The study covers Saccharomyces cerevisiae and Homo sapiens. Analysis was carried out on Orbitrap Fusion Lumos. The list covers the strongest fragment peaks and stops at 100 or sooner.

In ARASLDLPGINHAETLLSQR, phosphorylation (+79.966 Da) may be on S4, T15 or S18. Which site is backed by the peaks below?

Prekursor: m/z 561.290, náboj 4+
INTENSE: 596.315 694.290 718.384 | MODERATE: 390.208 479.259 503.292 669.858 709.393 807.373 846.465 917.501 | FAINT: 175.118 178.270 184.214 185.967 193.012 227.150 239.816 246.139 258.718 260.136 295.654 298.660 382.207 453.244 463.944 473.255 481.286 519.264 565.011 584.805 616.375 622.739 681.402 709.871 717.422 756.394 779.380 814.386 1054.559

The evidence from y12(2+) at 669.858, b6 at 694.290 and y13(2+) at 718.384 fits S4 and not T15. Localization to S4 is in line with y12(2+) at 669.858, b6 at 694.290 and y13(2+) at 718.384; localization to S18 is not. site: S4 | peptide: ARAS[Phospho]LDLPGINHAETLLSQR.

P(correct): 99%
Ions assigned: 175.118 = y1 | 298.660 = b6-H3PO4(2+) | 382.207 = internal-PGIN | 390.208 = y3 | 479.259 = y13(3+) | 481.286 = b5-H3PO4 | 503.292 = y4 | 519.264 = internal-PGINH | 584.805 = y10(2+) | 596.315 = b6-H3PO4 | 616.375 = y5 | 669.858 = y12(2+) | 694.290 = b6 | 709.393 = b7-H3PO4 | 709.871 = y13-NH3(2+) | 717.422 = y6 | 718.384 = y13(2+) | 779.380 = a7 | 807.373 = b7 | 846.465 = y7 | 917.501 = y8 | 1054.559 = y9